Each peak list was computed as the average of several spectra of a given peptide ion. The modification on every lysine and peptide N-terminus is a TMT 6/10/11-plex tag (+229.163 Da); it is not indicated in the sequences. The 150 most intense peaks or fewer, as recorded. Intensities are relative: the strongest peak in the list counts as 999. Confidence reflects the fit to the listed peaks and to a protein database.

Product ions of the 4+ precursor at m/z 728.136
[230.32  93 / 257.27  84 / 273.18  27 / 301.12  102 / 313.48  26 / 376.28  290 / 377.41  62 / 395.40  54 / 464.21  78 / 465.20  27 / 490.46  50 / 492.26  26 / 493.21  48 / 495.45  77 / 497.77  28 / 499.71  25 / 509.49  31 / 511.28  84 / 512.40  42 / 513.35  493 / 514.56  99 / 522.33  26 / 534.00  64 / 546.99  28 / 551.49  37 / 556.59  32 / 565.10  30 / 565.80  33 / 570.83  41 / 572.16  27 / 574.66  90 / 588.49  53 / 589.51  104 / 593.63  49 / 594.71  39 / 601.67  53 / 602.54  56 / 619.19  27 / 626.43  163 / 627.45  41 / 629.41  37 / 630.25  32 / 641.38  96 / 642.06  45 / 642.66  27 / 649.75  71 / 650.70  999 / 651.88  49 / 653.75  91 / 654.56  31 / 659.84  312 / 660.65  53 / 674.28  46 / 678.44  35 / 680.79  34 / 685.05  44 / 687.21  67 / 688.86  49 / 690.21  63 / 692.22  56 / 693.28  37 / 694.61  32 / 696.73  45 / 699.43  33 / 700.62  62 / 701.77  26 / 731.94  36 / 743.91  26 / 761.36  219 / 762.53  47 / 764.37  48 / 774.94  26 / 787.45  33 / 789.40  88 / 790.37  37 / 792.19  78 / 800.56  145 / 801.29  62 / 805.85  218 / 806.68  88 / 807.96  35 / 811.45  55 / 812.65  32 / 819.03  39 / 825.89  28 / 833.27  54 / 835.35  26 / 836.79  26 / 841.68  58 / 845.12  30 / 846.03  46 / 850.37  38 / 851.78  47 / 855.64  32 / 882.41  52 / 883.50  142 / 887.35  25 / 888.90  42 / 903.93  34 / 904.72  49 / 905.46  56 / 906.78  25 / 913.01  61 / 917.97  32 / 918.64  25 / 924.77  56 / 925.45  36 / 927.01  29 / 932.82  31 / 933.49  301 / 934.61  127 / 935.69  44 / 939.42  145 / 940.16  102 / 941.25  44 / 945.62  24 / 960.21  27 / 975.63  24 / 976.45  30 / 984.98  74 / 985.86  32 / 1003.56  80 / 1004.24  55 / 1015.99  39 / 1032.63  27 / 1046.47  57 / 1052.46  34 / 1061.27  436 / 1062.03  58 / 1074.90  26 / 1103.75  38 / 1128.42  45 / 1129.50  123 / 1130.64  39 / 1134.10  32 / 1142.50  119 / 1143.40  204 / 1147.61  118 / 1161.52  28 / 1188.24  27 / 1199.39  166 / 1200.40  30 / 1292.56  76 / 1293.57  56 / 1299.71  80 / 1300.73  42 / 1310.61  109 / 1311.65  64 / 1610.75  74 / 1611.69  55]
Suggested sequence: FIVGDGDLTYHYPGIQDYIHK, probability 99%
Formula: C131[13C]8H203N29[15N]2O37
Explained intensity: 48%
Cleavages seen: 13 of 20
Order taken from the database: F1-V3, G4-D5, G6-D7, L8-T9, P13-I15
Peak identities: y(9) 2+ = 650.70; y(2) = 513.35; b(17) 2+ = 1061.27; y(14) 3+ = 659.84; b(7) = 933.49; y(1) = 376.28; b(5) = 761.36; b(12) 2+ = 805.85; b(19) 2+ = 1199.39; y(3) = 626.43; y(11) 2+ = 800.56; b(15) 2+ = 939.42; b(7) isotope = 934.61; b(18) 2+ = 1142.50; b(9) = 1147.61; b(10) = 1310.61; b(3) = 589.51; y(4) = 789.40; y(2) 2+ = 257.27; y(9) = 1299.71; b(16) 2+ = 1003.56; b(12) = 1610.75; b(10) isotope = 1311.65; y(1) isotope = 377.41; b(12) isotope = 1611.69; b(5) isotope = 762.53; y(9) isotope = 1300.73; y(3) isotope = 627.45; y(4) isotope = 790.37; y(10) 2+ = 731.94; y(6) = 1032.63

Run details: Sample organism: Zea mays. Peptide fragmentation: CID. The fragment scans are low resolution (about ±0.5 m/z).